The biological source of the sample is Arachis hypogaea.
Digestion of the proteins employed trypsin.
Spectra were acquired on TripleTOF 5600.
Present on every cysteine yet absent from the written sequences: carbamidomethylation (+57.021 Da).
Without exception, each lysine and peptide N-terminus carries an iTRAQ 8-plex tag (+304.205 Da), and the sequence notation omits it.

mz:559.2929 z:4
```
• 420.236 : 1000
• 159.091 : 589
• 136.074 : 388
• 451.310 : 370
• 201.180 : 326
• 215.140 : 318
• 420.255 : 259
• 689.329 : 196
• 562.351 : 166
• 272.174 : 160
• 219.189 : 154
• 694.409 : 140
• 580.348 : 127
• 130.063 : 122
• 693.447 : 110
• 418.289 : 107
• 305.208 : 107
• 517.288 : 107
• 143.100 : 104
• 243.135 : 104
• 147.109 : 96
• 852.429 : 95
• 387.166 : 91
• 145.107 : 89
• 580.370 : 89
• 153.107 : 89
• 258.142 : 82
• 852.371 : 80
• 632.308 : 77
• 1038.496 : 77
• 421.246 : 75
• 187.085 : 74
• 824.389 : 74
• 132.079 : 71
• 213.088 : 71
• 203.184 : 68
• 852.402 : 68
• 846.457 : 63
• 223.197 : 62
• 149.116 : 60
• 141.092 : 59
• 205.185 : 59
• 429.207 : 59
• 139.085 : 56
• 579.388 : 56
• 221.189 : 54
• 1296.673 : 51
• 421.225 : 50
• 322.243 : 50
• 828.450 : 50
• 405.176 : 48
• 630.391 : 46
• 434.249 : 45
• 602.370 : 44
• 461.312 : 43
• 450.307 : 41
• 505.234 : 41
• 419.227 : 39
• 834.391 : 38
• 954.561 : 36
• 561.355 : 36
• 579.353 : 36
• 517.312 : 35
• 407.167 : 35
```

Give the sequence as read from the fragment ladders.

At charge 4+, a precursor m/z of 559.2929 gives a neutral mass of 2233.142 Da.

y ladder (C-terminus first), start = water + proton (19.018):
y1 451.310: +432.292 = K(+304.21)
y2 579.388: +128.078 = Q
y3 694.409: +115.021 = D
y5 954.561: +260.152 = possibly F + L/I (order not shown)
Step from the last y ion to MH+: 1279.59 = a gap (residues unknown)

b ladder (N-terminus first), start = proton (1.007):
b1 420.236: +419.229 = D with the terminal +304.21
b2 517.288: +97.052 = P
b3 632.308: +115.020 = D
b4 689.329: +57.021 = G
b5 852.402: +163.073 = Y
b6 1038.496: +186.094 = W

Between the cleavages of b 1038.496 and y 954.561, by the precursor mass: 242.10 = possibly N + Q (order not shown)

Result: DPDGYW(242.10 Da)(260.152 Da)DQK, incomplete where a mass is shown.

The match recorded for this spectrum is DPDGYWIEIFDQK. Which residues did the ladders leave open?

- IE: calculated 242.127, observed 242.10
- IF: calculated 260.152, observed 260.152
Calculated mass 2233.152 Da; observed 2233.142 Da.

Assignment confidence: 99%
What each peak is: b1 = 420.236, Imm-W = 159.091, Imm-Y = 136.074, y1 = 451.310, int IE-28 = 215.140, b4 = 689.329, y2-17 = 562.351, y3 = 694.409, b2 = 517.288, int IE = 243.135, b3 = 632.308, b6 = 1038.496, y4^2 = 421.246, int PD = 213.088, b5 = 852.402, y2 = 579.388, b5-18 = 834.391, y5 = 954.561, int GYW = 407.167